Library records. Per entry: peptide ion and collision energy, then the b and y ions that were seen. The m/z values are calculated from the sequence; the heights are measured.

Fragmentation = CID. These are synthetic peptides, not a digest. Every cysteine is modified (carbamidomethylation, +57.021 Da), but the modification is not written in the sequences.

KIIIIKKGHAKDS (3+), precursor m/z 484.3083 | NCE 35
- 221.077 Th / 2 [y2]
- 242.186 Th / 3 [b2]
- 307.648 Th / 2 [y6^2]
- 349.172 Th / 2 [y3]
- 355.270 Th / 2 [b3]
- 371.696 Th / 4 [y7^2]
- 419.318 Th / 5 [b7^2]
- 420.209 Th / 4 [y4]
- 435.743 Th / 6 [y8^2]
- 447.829 Th / 3 [b8^2]
- 468.354 Th / 4 [b4]
- 492.285 Th / 4 [y9^2]
- 516.358 Th / 2 [b9^2]
- 548.827 Th / 20 [y10^2]
- 551.877 Th / 6 [b10^2]
- 581.438 Th / 4 [b5]
- 605.369 Th / 55 [y11^2]
- 614.289 Th / 7 [y6]
- 615.924 Th / 14 [b11^2]
- 661.911 Th / 100 [y12^2]
- 673.438 Th / 6 [b12^2]
- 709.533 Th / 4 [b6]
- 742.384 Th / 3 [y7]
- 870.479 Th / 2 [y8]
- 983.563 Th / 2 [y9]

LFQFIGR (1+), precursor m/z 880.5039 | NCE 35
- 261.160 Th / 12 [b2]
- 345.224 Th / 8 [y3]
- 389.218 Th / 100 [b3]
- 492.293 Th / 15 [y4]
- 536.287 Th / 81 [b4]
- 620.352 Th / 10 [y5]
- 649.371 Th / 27 [b5]
- 706.392 Th / 5 [b6]
- 767.420 Th / 15 [y6]

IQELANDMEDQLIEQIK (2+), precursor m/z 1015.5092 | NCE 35
- 371.193 Th / 31 [b3]
- 388.255 Th / 16 [y3]
- 484.277 Th / 22 [b4]
- 517.298 Th / 60 [y4]
- 555.314 Th / 13 [b5]
- 623.821 Th / 13 [y10^2]
- 630.382 Th / 40 [y5]
- 669.357 Th / 38 [b6]
- 681.334 Th / 29 [y11^2]
- 738.356 Th / 40 [y12^2]
- 743.466 Th / 29 [y6]
- 784.384 Th / 33 [b7]
- 830.417 Th / 16 [y14^2]
- 871.525 Th / 100 [y7]
- 894.938 Th / 36 [y15^2]
- 915.424 Th / 29 [b8]
- 958.967 Th / 58 [y16^2]
- 986.552 Th / 36 [y8]
- 1044.467 Th / 27 [b9]
- 1115.594 Th / 56 [y9]
- 1159.494 Th / 18 [b10]
- 1246.635 Th / 29 [y10]
- 1287.552 Th / 20 [b11]
- 1361.662 Th / 38 [y11]
- 1400.636 Th / 24 [b12]
- 1475.705 Th / 53 [y12]
- 1513.720 Th / 49 [b13]
- 1546.742 Th / 24 [y13]
- 1642.763 Th / 20 [b14]
- 1659.826 Th / 20 [y14]
- 1770.821 Th / 20 [b15]
- 1788.868 Th / 11 [y15]
- 1883.906 Th / 16 [b16]

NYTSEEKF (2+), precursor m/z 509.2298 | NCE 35
- 166.086 Th / 11 [y1]
- 276.637 Th / 2 [y4^2]
- 278.114 Th / 37 [b2]
- 294.181 Th / 7 [y2]
- 379.161 Th / 12 [b3]
- 423.224 Th / 8 [y3]
- 426.690 Th / 14 [b7^2]
- 452.208 Th / 9 [y7^2]
- 466.193 Th / 2 [b4]
- 552.266 Th / 6 [y4]
- 595.236 Th / 3 [b5]
- 639.298 Th / 28 [y5]
- 724.278 Th / 9 [b6]
- 740.346 Th / 100 [y6]
- 852.373 Th / 19 [b7]
- 903.409 Th / 2 [y7]

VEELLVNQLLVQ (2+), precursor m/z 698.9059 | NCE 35
- 246.145 Th / 5 [y2]
- 358.161 Th / 12 [b3]
- 359.229 Th / 2 [y3]
- 471.245 Th / 13 [b4]
- 472.313 Th / 8 [y4]
- 584.329 Th / 25 [b5]
- 600.372 Th / 12 [y5]
- 683.397 Th / 100 [b6]
- 714.414 Th / 72 [y6]
- 797.440 Th / 6 [b7]
- 813.483 Th / 20 [y7]
- 925.499 Th / 6 [b8]
- 926.567 Th / 12 [y8]
- 1038.583 Th / 6 [b9]
- 1039.651 Th / 6 [y9]
- 1151.667 Th / 15 [b10]
- 1250.735 Th / 31 [b11]

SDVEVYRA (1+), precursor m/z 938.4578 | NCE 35
- 431.177 Th / 2 [b4]
- 508.288 Th / 13 [y4]
- 530.246 Th / 2 [b5]
- 693.309 Th / 2 [b6]
- 736.399 Th / 100 [y6]
- 849.410 Th / 8 [b7]

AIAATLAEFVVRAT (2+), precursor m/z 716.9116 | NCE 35
- 327.203 Th / 1 [b4]
- 347.204 Th / 5 [y3]
- 446.272 Th / 5 [y4]
- 541.334 Th / 3 [b6]
- 545.341 Th / 2 [y5]
- 612.372 Th / 6 [b7]
- 621.864 Th / 100 [b12^2]
- 657.382 Th / 17 [b13^2]
- 681.393 Th / 2 [y13^2]
- 692.409 Th / 3 [y6]
- 821.452 Th / 2 [y7]
- 888.483 Th / 3 [b9]
- 892.489 Th / 3 [y8]
- 987.551 Th / 6 [b10]
- 1086.619 Th / 7 [b11]
- 1242.720 Th / 5 [b12]

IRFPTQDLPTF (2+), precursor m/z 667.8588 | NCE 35
- 267.134 Th / 4 [y2]
- 270.192 Th / 5 [b2]
- 364.187 Th / 51 [y3]
- 417.261 Th / 4 [b3]
- 477.271 Th / 6 [y4]
- 486.269 Th / 4 [b8^2]
- 534.795 Th / 12 [b9^2]
- 585.319 Th / 26 [b10^2]
- 592.298 Th / 4 [y5]
- 611.317 Th / 4 [y10^2]
- 615.361 Th / 3 [b5]
- 720.356 Th / 1 [y6]
- 743.420 Th / 6 [b6]
- 858.447 Th / 10 [b7]
- 918.457 Th / 3 [y8]
- 971.531 Th / 100 [b8]
- 1065.525 Th / 7 [y9]
- 1169.631 Th / 1 [b10]

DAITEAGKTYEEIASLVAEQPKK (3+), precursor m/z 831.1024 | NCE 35
- 275.208 Th / 2 [y2]
- 300.155 Th / 4 [b3]
- 372.261 Th / 21 [y3]
- 400.237 Th / 3 [y7^2]
- 401.203 Th / 5 [b4]
- 456.779 Th / 3 [y8^2]
- 500.319 Th / 22 [y4]
- 530.246 Th / 5 [b5]
- 535.814 Th / 9 [y10^2]
- 590.280 Th / 8 [b11^2]
- 592.356 Th / 4 [y11^2]
- 601.283 Th / 10 [b6]
- 629.362 Th / 27 [y5]
- 654.801 Th / 35 [b12^2]
- 656.877 Th / 4 [y12^2]
- 658.304 Th / 5 [b7]
- 700.399 Th / 82 [y6]
- 711.343 Th / 34 [b13^2]
- 721.398 Th / 2 [y13^2]
- 746.862 Th / 13 [b14^2]
- 786.399 Th / 7 [b8]
- 790.378 Th / 16 [b15^2]
- 799.467 Th / 100 [y7]
- 802.930 Th / 7 [y14^2]
- 846.920 Th / 4 [b16^2]
- 853.454 Th / 14 [y15^2]
- 887.447 Th / 11 [b9]
- 896.454 Th / 16 [b17^2]
- 912.551 Th / 28 [y8]
- 917.501 Th / 10 [y16^2]
- 931.973 Th / 6 [b18^2]
- 946.012 Th / 49 [y17^2]
- 981.531 Th / 45 [y18^2]
- 996.494 Th / 2 [b19^2]
- 999.583 Th / 61 [y9]
- 1046.052 Th / 31 [y19^2]
- 1050.510 Th / 10 [b10]
- 1070.620 Th / 45 [y10]
- 1096.576 Th / 76 [y20^2]
- 1109.050 Th / 1 [b21^2]
- 1153.118 Th / 5 [y21^2]
- 1179.553 Th / 11 [b11]
- 1183.704 Th / 7 [y11]
- 1308.595 Th / 50 [b12]
- 1312.747 Th / 3 [y12]
- 1421.679 Th / 7 [b13]
- 1492.717 Th / 7 [b14]
- 1579.749 Th / 3 [b15]
- 1692.833 Th / 2 [b16]
- 1791.901 Th / 1 [b17]

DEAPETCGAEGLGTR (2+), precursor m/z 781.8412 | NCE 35
- 245.077 Th / 2 [b2]
- 316.114 Th / 2 [b3]
- 333.188 Th / 5 [y3]
- 503.294 Th / 7 [y5]
- 542.209 Th / 1 [b5]
- 624.288 Th / 100 [y12^2]
- 632.336 Th / 6 [y6]
- 643.257 Th / 2 [b6]
- 659.806 Th / 31 [y13^2]
- 703.373 Th / 1 [y7]
- 760.395 Th / 9 [y8]
- 803.288 Th / 2 [b7]
- 920.425 Th / 7 [y9]
- 931.346 Th / 4 [b9]
- 1021.473 Th / 8 [y10]
- 1060.389 Th / 5 [b10]
- 1150.516 Th / 1 [y11]
- 1230.494 Th / 7 [b12]
- 1247.568 Th / 13 [y12]

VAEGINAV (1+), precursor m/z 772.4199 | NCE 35
- 300.155 Th / 4 [b3]
- 303.166 Th / 3 [y3]
- 357.177 Th / 6 [b4]
- 416.250 Th / 3 [y4]
- 470.261 Th / 26 [b5]
- 473.272 Th / 2 [y5]
- 584.304 Th / 21 [b6]
- 655.341 Th / 100 [b7]
- 673.352 Th / 7 [y7]

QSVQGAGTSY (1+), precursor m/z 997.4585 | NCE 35
- 315.166 Th / 5 [b3]
- 370.161 Th / 1 [y3]
- 427.182 Th / 4 [y4]
- 443.225 Th / 34 [b4]
- 498.219 Th / 7 [y5]
- 500.246 Th / 5 [b5]
- 555.241 Th / 69 [y6]
- 571.283 Th / 31 [b6]
- 628.305 Th / 12 [b7]
- 683.299 Th / 100 [y7]
- 729.353 Th / 41 [b8]
- 782.368 Th / 48 [y8]
- 816.385 Th / 65 [b9]
- 869.400 Th / 4 [y9]

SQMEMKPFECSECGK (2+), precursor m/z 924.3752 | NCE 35
- 347.138 Th / 3 [b3]
- 364.165 Th / 4 [y3]
- 416.688 Th / 1 [b7^2]
- 435.160 Th / 1 [y7^2]
- 476.181 Th / 6 [b4]
- 557.221 Th / 1 [y9^2]
- 580.240 Th / 2 [y5]
- 607.221 Th / 10 [b5]
- 621.268 Th / 3 [y10^2]
- 678.275 Th / 1 [b11^2]
- 686.788 Th / 4 [y11^2]
- 735.316 Th / 4 [b6]
- 740.270 Th / 11 [y6]
- 742.796 Th / 4 [b12^2]
- 751.310 Th / 4 [y12^2]
- 816.830 Th / 9 [y13^2]
- 822.812 Th / 2 [b13^2]
- 832.369 Th / 5 [b7]
- 851.322 Th / 4 [b14^2]
- 869.313 Th / 10 [y7]
- 880.859 Th / 19 [y14^2]
- 1016.381 Th / 3 [y8]
- 1108.480 Th / 4 [b9]
- 1113.434 Th / 100 [y9]
- 1241.529 Th / 18 [y10]
- 1268.511 Th / 2 [b10]
- 1372.569 Th / 13 [y11]
- 1484.585 Th / 5 [b12]
- 1501.612 Th / 3 [y12]
- 1632.652 Th / 3 [y13]
- 1644.616 Th / 2 [b13]